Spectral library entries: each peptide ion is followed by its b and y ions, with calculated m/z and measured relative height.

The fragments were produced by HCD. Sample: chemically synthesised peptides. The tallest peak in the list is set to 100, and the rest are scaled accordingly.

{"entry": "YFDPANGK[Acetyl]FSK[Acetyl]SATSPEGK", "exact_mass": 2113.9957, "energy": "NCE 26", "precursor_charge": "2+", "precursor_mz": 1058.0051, "mz": [204.134,426.166,430.230,517.262,594.256,618.309,689.346,708.299,765.320,776.378,845.426,902.939,935.426,946.484,1033.516,1082.494,1180.584,1339.632,1350.690,1407.711,1521.754,1689.844], "intensity": [7,11,31,17,6,9,6,9,2,17,100,18,9,7,19,5,23,2,6,20,12,8], "ann": ["y2","b3","y4","y5","b5","y6","y7","b6","b7","y8","y16(2+)","y17(2+)","b8","y9","y10","b9","y11","b11","y12","y13","y14","y16"]}

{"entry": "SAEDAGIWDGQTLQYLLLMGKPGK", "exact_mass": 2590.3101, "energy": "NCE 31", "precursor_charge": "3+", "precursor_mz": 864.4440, "mz": [147.113,159.076,204.134,288.119,301.187,403.146,429.282,474.183,486.303,531.205,617.344,644.289,730.428,731.429,823.969,830.368,843.512,881.482,956.596,974.522,1031.064,1059.574,1095.093,1119.659,1247.718,1360.802,1461.850,1646.930,1761.957], "intensity": [14,52,11,14,100,14,11,9,38,22,38,12,33,12,10,4,27,10,20,33,5,9,5,27,26,15,15,5,5], "ann": ["y1","b2","y2","b3","y3","b4","y4","b5","y5","b6","y6","b7","y7","y13(2+)","y15(2+)","b8","y8","y16(2+)","y9","y17(2+)","y18(2+)","y19(2+)","y20(2+)","y10","y11","y12","y13","y15","y16"]}

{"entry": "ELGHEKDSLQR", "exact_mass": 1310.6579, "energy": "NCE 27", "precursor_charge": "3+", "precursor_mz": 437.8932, "mz": [175.119,208.634,243.134,252.150,303.178,309.664,373.711,405.193,416.262,437.214,438.233,503.294,506.762,535.273,566.257,569.280,591.815,618.321,694.352,746.416,875.458], "intensity": [8,2,4,3,32,1,8,1,24,2,22,43,16,100,2,2,19,28,1,6,8], "ann": ["y1","y3(2+)","b2","y4(2+)","y2","y5(2+)","y6(2+)","b7(2+)","y3","b4","y7(2+)","y4","y8(2+)","y9(2+)","b5","b10(2+)","y10(2+)","y5","b6","y6","y7"]}

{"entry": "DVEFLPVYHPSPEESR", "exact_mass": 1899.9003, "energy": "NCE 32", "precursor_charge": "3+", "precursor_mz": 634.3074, "mz": [175.119,215.103,262.151,309.148,344.145,391.194,401.190,469.720,491.214,551.252,600.786,617.289,649.312,704.321,705.854,779.388,801.374,843.910,938.433,1101.496,1200.564,1297.617], "intensity": [6,36,10,1,30,3,3,15,9,9,6,7,100,5,22,11,76,17,17,8,2,5], "ann": ["y1","b2","y2","y5(2+)","b3","y3","y7(2+)","y8(2+)","b4","y9(2+)","y10(2+)","y5","y11(2+)","y6","y12(2+)","y13(2+)","y7","y14(2+)","y8","y9","y10","y11"]}

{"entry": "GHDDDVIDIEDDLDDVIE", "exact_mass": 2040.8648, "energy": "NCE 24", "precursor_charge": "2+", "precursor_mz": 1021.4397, "mz": [148.060,261.145,360.213,475.240,639.237,670.268,726.810,752.321,784.323,841.837,867.348,891.371,947.913,980.432,1062.447,1109.475,1175.531,1224.501,1339.528,1452.613,1567.639,1682.666,1781.735], "intensity": [7,60,5,6,16,4,4,36,8,59,19,100,41,46,10,19,4,4,7,8,6,4,21], "ann": ["y1","y2","y3","y4","b6","b12(2+)","b13(2+)","b7","b14(2+)","b15(2+)","b8","b16(2+)","b17(2+)","b9","y9","b10","y10","b11","b12","b13","b14","b15","b16"]}

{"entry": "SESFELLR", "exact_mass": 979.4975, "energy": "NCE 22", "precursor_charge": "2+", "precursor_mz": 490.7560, "mz": [175.119,217.082,288.203,304.114,382.719,401.287,530.330,580.225,677.398,764.430], "intensity": [5,63,5,11,6,8,18,1,19,100], "ann": ["y1","b2","y2","b3","y6(2+)","y3","y4","b5","y5","y6"]}

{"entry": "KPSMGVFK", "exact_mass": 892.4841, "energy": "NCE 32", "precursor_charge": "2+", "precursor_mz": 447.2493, "mz": [147.113,226.155,294.181,313.187,374.197,383.202,393.250,444.228,450.271,501.249,581.312,600.317,668.344,747.386,765.396], "intensity": [43,12,36,2,2,23,5,22,14,6,14,20,35,13,100], "ann": ["y1","b2","y2","b3","b7(2+)","y7(2+)","y3","b4","y4","b5","y5","b6","y6","b7","y7"]}

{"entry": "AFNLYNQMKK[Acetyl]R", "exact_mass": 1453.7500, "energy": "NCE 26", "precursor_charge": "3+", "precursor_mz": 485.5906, "mz": [175.119,219.113,333.156,345.224,423.734,473.319,505.266,561.808,604.360,618.830,692.364,732.419,846.461,1009.525], "intensity": [3,11,6,3,7,2,35,29,4,100,9,3,8,8], "ann": ["y1","b2","b3","y2","y6(2+)","y3","y7(2+)","y8(2+)","y4","y9(2+)","y10(2+)","y5","y6","y7"]}

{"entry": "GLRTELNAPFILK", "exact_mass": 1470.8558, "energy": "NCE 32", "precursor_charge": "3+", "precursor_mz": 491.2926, "mz": [147.113,171.113,260.197,279.156,309.205,327.214,335.698,344.723,373.281,392.719,428.238,476.764,520.349,557.304,617.402,651.382,670.388,688.439,784.431,802.482,855.468,1099.589], "intensity": [16,2,23,2,40,5,4,3,17,6,9,1,30,68,100,4,35,23,49,19,14,2], "ann": ["y1","b2","y2","b5(2+)","y5(2+)","b3","b6(2+)","y6(2+)","y3","b7(2+)","b8(2+)","b9(2+)","y4","b5","y5","y11(2+)","b6","y6","b7","y7","b8","b10"]}